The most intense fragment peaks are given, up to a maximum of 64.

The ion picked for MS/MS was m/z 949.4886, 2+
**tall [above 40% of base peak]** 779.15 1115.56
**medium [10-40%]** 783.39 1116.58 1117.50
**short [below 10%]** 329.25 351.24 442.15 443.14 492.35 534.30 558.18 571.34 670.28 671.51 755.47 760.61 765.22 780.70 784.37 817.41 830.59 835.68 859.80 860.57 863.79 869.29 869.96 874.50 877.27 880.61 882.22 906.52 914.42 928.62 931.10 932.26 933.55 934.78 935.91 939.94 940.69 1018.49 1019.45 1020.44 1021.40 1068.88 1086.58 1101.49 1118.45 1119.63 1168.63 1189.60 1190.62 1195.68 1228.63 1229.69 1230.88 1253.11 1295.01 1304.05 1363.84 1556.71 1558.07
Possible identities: no confident match
Observed mass: 1896.963 Da

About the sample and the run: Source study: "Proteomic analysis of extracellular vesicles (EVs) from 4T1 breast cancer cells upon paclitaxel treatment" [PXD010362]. The biological source of the sample is Mus musculus. Sample details: strain: 4T1; material: extracellular vesicles; treatment: vehicle (cremophor); time: 72 h; medium: EV-depleted medium with 5% FBS. Acquired on LTQ Orbitrap Elite. Fragment m/z values are accurate only to about 0.5.